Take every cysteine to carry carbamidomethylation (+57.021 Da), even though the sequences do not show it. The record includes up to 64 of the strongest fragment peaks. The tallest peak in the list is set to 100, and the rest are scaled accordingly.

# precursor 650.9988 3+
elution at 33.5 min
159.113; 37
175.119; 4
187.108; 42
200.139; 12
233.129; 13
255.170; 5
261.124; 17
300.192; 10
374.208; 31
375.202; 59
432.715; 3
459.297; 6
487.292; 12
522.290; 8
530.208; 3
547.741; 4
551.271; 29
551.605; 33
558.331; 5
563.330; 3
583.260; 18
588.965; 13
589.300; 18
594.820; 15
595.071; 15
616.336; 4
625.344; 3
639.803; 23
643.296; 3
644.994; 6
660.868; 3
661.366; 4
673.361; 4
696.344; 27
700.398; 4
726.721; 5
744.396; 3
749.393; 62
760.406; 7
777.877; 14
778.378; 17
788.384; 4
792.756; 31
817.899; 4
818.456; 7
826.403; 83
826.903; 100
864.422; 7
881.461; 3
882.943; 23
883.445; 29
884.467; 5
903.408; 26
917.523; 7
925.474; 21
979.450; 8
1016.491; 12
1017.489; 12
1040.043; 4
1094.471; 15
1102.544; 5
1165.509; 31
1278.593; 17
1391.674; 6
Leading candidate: SVLPYLIADDDPGYKER
Confidence: 0.99
Modified residues: none; Calculated mass: 1949.9735 Da; Matched intensity: 77%; Bond coverage: 11 of 16; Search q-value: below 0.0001; Protein: Fumarate reductase iron-sulfur subunit (sdhB, A0A0D8FTF3); Protein positions: 128-144; Taxon: Ferrimicrobium acidiphilum; Measured neutral mass: 1949.975 Da
Ion assignments:
159.113; 37 (a(2))
175.119; 4 (y(1))
187.108; 42 (b(2))
200.139; 12 (n/a)
233.129; 13 (int PY-CO)
255.170; 5 (n/a)
261.124; 17 (int PY)
300.192; 10 (b(3))
374.208; 31 (int LPY)
375.202; 59 (y(6) 2+)
432.715; 3 (y(7) 2+)
459.297; 6 (n/a)
487.292; 12 (int LPYL)
522.290; 8 (n/a)
530.208; 3 (n/a)
547.741; 4 (y(9) 2+)
551.271; 29 (y(14) 3+)
551.605; 33 (y(14) 3+ M+1)
558.331; 5 (int PYLIA)
563.330; 3 (n/a)
583.260; 18 (y(10) 2+)
588.965; 13 (y(15) 3+)
589.300; 18 (y(15) 3+ M+1)
594.820; 15 (n/a)
595.071; 15 (n/a)
616.336; 4 (n/a)
625.344; 3 (n/a)
639.803; 23 (y(11) 2+)
643.296; 3 (n/a)
644.994; 6 (prec-H2O 3+)
660.868; 3 (n/a)
661.366; 4 (n/a)
673.361; 4 (int PYLIAD)
696.344; 27 (y(12) 2+)
700.398; 4 (n/a)
726.721; 5 (n/a)
744.396; 3 (n/a)
749.393; 62 (y(6))
760.406; 7 (n/a)
777.877; 14 (y(13) 2+)
778.378; 17 (y(13) 2+ M+1)
788.384; 4 (n/a)
792.756; 31 (n/a)
817.899; 4 (n/a)
818.456; 7 (n/a)
826.403; 83 (y(14) 2+)
826.903; 100 (y(14) 2+ M+1)
864.422; 7 (y(7))
881.461; 3 (n/a)
882.943; 23 (y(15) 2+)
883.445; 29 (y(15) 2+ M+1)
884.467; 5 (n/a)
903.408; 26 (n/a)
917.523; 7 (n/a)
925.474; 21 (n/a)
979.450; 8 (y(8))
1016.491; 12 (n/a)
1017.489; 12 (n/a)
1040.043; 4 (n/a)
1094.471; 15 (y(9))
1102.544; 5 (n/a)
1165.509; 31 (y(10))
1278.593; 17 (y(11))
1391.674; 6 (y(12))

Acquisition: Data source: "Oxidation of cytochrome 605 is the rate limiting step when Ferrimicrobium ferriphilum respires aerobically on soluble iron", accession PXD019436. The material is from Ferrimicrobium acidiphilum DSM 19497. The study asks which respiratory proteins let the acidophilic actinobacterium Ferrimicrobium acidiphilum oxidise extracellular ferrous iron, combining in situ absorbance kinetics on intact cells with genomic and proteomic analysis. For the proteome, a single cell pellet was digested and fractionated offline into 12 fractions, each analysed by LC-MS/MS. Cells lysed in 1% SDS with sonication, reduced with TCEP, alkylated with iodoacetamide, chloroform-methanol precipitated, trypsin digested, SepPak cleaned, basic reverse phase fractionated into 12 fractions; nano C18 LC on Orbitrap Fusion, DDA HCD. Conditions of this sample: strain: DSM 19497; material: cells. Digestion of the proteins employed trypsin. Tandem mass spectra were obtained on Orbitrap Fusion by means of HCD fragmentation.